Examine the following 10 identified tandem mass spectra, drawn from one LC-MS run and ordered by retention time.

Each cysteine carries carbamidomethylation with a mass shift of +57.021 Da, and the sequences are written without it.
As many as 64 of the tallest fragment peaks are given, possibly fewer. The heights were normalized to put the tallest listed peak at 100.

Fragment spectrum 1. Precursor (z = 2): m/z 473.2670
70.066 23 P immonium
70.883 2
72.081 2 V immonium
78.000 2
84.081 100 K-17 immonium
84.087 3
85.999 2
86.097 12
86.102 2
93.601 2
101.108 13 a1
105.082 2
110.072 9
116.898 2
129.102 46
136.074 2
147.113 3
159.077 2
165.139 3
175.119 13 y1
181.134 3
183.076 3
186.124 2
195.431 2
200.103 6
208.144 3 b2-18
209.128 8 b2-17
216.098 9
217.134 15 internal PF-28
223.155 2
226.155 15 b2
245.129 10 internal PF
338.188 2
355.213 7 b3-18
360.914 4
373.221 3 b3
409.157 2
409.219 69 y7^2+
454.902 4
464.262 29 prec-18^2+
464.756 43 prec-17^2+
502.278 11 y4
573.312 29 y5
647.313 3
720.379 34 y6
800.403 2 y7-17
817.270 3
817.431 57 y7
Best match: KPFANVNR
Probability: 99%
Other candidates: n/a
Stretches of unproven order: N5-N7

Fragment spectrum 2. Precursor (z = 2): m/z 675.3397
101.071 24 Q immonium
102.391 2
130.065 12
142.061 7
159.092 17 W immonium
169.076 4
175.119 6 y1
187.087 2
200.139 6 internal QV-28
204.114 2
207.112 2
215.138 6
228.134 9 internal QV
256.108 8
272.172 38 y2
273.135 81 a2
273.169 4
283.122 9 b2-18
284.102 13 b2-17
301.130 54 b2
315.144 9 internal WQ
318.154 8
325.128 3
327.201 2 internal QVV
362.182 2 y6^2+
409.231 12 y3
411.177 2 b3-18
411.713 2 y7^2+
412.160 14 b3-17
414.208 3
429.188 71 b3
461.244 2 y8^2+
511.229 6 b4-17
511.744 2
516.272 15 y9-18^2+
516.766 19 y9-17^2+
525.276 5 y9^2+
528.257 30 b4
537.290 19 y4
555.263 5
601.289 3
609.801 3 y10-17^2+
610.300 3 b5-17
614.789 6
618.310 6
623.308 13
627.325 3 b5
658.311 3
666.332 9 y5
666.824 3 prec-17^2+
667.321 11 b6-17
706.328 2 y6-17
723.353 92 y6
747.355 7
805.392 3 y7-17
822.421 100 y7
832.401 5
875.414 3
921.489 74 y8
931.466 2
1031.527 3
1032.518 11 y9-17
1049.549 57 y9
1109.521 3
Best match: NWQVVGEQHPR
Probability: 99%
Other candidates: n/a
Stretches of unproven order: N1-W2

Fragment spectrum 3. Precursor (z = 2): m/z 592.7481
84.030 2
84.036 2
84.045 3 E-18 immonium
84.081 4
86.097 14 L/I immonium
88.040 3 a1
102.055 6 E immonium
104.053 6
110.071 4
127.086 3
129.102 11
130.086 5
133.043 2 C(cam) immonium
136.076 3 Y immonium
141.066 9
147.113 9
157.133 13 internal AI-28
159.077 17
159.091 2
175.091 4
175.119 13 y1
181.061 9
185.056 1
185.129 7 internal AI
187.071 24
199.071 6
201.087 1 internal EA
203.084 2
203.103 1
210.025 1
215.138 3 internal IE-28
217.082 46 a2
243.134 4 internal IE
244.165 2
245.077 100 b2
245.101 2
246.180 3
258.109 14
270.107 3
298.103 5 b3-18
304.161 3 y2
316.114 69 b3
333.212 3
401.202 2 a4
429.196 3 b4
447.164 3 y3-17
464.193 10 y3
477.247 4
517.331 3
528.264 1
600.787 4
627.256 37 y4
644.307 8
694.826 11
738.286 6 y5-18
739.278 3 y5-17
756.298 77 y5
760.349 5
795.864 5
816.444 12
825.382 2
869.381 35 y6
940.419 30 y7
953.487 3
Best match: DEAIEYCER
Probability: 99%
Other candidates: n/a
Stretches of unproven order: D1-E2
Apparently also in the isolation window: GEAMTSSCHPSDALSVK, charge 3, m/z 592.94; its peaks: y1 147.113, b2 187.071, y2 246.180, b3 258.109, y3 333.212, y5 517.331, y8 816.444

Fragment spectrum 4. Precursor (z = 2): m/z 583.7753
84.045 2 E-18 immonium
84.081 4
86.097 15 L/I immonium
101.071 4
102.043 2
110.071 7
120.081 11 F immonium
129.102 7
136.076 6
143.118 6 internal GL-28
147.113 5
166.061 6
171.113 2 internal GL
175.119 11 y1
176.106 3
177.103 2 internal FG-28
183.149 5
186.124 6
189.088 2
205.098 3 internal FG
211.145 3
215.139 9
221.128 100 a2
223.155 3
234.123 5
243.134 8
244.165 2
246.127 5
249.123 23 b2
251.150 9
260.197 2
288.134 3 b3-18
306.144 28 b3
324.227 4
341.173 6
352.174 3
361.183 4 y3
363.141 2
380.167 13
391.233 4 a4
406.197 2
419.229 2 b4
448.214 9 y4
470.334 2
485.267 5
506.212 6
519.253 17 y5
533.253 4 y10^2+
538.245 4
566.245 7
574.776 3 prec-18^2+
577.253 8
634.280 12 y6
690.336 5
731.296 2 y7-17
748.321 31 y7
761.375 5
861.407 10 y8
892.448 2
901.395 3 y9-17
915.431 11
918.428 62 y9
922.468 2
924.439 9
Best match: TFGLNDASGER
Probability: 99%
Other candidates: n/a
Stretches of unproven order: G9-E10

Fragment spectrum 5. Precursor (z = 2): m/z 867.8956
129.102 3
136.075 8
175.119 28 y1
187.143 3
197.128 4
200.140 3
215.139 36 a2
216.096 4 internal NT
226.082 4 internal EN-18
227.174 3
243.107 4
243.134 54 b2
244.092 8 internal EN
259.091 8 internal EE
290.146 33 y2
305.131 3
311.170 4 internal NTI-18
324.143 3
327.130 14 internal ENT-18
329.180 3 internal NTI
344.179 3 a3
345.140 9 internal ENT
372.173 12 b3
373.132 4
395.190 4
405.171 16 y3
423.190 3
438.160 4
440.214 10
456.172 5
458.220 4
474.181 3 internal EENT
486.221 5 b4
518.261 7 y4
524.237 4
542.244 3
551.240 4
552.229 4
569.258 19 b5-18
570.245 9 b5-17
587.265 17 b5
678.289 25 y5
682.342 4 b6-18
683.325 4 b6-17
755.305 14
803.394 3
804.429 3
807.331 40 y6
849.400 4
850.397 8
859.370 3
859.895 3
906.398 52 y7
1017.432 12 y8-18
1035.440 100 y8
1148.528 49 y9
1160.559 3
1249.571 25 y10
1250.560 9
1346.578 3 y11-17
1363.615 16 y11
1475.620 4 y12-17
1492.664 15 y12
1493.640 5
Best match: LEENTIEVECIDDR
Probability: 99%
Other candidates: n/a
Stretches of unproven order: L1-E2

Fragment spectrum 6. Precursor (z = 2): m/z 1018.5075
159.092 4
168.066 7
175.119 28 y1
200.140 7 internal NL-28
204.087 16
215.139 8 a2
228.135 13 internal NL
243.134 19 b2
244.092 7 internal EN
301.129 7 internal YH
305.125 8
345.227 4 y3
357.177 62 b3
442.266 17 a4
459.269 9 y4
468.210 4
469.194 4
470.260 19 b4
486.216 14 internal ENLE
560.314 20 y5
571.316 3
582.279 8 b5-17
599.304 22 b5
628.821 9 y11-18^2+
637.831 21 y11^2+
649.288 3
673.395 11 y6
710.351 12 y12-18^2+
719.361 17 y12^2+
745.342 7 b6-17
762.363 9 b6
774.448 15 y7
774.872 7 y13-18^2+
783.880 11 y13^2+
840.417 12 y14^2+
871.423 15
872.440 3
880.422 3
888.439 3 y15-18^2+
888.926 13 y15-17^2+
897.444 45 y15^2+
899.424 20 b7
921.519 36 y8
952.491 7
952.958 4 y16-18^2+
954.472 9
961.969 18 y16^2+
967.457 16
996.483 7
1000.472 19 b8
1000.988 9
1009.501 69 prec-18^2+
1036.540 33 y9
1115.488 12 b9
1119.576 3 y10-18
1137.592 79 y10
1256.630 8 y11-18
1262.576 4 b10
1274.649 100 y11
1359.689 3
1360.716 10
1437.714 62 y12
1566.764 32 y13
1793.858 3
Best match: IENLEYHTDFTLTNAVR
Probability: 99%
Other candidates: n/a
Stretches of unproven order: A15-V16

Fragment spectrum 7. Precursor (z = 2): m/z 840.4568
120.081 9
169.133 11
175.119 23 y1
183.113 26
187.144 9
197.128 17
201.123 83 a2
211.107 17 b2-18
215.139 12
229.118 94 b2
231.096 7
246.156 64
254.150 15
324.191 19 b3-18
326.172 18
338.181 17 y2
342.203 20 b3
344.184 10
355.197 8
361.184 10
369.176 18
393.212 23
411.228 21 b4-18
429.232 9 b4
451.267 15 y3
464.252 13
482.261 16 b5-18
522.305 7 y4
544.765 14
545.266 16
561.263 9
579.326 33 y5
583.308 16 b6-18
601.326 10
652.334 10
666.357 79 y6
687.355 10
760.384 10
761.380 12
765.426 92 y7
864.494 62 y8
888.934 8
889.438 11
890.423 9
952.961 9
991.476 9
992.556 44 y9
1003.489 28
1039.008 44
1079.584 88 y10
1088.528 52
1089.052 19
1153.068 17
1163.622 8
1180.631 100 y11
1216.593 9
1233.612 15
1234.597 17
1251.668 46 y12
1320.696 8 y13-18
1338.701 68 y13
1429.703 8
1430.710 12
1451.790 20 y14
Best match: EVLSATSQVVSGALYR
Probability: 90%
Other candidates: n/a
Stretches of unproven order: E1-V2

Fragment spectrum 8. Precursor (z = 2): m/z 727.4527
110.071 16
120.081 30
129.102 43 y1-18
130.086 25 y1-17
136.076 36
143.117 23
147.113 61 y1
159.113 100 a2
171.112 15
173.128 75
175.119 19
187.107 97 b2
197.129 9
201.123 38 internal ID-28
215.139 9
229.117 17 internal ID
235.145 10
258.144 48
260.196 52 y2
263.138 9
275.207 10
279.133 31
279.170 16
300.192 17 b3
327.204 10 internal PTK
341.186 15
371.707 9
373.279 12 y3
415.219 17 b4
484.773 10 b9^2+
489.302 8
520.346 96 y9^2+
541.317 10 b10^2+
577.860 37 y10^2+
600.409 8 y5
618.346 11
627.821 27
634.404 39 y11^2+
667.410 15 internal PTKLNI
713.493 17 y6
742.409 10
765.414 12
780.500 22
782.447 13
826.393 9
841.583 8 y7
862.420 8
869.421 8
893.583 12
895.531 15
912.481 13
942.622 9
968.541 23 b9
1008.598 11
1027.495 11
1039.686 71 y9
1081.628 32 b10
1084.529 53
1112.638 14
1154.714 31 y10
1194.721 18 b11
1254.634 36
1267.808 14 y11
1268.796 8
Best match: SVIDPTKLNIIIK
Probability: 99%
Other candidates: n/a
Stretches of unproven order: S1-V2, P5-T6

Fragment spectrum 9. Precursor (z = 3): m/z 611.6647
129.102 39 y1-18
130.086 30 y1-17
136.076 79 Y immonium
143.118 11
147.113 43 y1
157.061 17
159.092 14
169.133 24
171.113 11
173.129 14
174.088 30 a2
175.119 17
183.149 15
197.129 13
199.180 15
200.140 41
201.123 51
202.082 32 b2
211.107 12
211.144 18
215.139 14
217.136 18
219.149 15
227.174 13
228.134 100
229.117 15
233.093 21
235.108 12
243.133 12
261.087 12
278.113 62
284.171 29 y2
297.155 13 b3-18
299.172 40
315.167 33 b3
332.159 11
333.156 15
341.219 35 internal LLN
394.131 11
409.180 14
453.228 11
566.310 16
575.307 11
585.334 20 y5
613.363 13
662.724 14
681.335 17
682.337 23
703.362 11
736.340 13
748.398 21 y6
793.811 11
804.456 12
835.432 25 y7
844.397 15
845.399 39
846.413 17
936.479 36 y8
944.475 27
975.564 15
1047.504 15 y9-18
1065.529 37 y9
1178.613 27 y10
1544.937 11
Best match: NSLLNLLETSYSTIHK
Probability: 99%
Other candidates: n/a
Stretches of unproven order: N1-S2, L4-L6, S12-I14
Apparently also in the isolation window: YNVYDLFMR, charge 2, m/z 610.79; its peaks: y1 175.119, b2 278.113, y3 453.228, y4 566.310, y5 681.335, y6 844.397

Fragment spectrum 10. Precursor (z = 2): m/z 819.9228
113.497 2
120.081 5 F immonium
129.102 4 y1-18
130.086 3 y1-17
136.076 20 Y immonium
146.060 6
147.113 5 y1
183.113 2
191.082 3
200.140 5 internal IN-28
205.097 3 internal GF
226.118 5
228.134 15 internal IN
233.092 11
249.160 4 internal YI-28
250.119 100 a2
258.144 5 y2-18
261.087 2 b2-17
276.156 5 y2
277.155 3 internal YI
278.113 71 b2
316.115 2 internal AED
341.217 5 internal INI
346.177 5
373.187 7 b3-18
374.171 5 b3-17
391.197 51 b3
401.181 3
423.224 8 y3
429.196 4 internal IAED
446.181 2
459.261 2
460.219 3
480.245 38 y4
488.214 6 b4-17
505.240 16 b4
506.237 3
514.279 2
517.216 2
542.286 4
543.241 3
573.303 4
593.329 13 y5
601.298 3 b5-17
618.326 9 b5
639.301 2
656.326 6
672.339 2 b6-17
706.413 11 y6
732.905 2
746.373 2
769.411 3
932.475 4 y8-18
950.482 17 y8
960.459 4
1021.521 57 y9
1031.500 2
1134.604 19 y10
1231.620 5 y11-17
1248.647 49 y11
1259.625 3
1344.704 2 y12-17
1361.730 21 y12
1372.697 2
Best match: NYINIAEDLIGFEK
Probability: 99%
Other candidates: n/a
Stretches of unproven order: N1-Y2, E7-D8

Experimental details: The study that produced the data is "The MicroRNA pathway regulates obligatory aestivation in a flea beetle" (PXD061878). Source organism: Psylliodes chrysocephalus. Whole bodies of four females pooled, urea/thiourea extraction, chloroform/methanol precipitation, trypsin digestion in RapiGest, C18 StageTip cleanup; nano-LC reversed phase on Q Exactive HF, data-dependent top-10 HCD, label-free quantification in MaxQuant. Experimental condition: material: whole body, adult females (pool of 4). Digestion: trypsin. Fragmentation | HCD.